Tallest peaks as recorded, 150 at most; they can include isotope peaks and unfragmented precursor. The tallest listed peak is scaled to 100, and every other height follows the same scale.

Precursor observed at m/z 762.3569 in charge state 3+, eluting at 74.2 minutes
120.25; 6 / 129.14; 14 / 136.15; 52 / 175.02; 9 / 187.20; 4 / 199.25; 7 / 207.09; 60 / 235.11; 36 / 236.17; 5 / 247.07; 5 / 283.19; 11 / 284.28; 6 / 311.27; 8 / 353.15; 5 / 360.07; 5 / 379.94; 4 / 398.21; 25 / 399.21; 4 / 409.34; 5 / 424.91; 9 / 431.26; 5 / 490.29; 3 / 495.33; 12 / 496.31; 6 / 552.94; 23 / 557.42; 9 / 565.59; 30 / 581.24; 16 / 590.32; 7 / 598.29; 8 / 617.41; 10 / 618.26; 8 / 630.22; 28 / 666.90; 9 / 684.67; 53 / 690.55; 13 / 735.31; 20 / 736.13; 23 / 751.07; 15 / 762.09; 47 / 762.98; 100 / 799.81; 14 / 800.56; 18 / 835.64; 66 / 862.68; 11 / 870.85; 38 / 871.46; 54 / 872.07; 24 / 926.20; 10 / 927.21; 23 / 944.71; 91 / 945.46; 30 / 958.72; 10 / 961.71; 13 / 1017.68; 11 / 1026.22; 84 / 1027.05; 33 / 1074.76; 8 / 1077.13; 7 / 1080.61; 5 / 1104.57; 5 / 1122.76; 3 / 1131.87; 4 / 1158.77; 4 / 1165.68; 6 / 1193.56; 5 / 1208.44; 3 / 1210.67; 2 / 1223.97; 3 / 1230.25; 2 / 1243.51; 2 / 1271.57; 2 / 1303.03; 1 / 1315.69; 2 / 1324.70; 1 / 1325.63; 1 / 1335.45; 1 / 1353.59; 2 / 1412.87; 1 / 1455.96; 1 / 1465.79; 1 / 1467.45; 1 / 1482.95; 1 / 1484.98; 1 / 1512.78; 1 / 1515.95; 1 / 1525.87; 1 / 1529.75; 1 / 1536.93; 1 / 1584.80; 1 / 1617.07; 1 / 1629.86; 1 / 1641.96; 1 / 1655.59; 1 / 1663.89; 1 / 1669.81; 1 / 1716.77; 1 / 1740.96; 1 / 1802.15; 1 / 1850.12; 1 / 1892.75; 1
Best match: SFYFAAEHLDDMNRWLNR (99%)
Chemical formula: C103H145N29O29S
Calculated mass: 2284.0484 Da
Matched intensity: 50%
Bonds covered: 10 of 17
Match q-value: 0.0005
From protein: Connector enhancer of kinase suppressor of ras 2 (Cnksr2, Q80YA9)
Taxon: Mus musculus
Precursor neutral mass: 2284.049 Da
Residues whose order the peaks leave open: S1-F2, L9-D10, M12-N17
Ion assignments:
* 120.25 = F immonium
* 136.15 = Y immonium
* 175.02 = y1
* 207.09 = a2
* 235.11 = b2
* 398.21 = b3
* 399.21 = b3 M+1
* 495.33 = y7 2+
* 552.94 = y8 2+
* 557.42 = y13 3+
* 581.24 = y14 3+
* 598.29 = b5-H2O
* 630.22 = y15 3+
* 666.90 = y10 2+
* 684.67 = y16 3+
* 735.31 = y11 2+
* 799.81 = y12 2+
* 835.64 = y13 2+
* 870.85 = y14 2+
* 944.71 = y15 2+
* 1026.22 = y16 2+
* 1104.57 = y8
* 1315.69 = y10-NH3
* 1669.81 = y13

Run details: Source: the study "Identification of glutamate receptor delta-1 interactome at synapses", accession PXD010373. The sample was prepared from Mus musculus. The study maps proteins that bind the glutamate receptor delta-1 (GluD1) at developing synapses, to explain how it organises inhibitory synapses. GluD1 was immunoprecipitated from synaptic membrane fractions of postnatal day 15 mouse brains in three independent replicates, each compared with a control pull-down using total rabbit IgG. Conditions of this sample: strain: Swiss; material: brain synaptic membrane fraction; time: postnatal day 15; extract: immunoprecipitation, on-bead tryptic digest. The peptides come from proteins digested with trypsin. Tandem mass spectra were obtained on Orbitrap Fusion Lumos by means of HCD fragmentation. The fragment scans are low resolution (about ±0.5 m/z).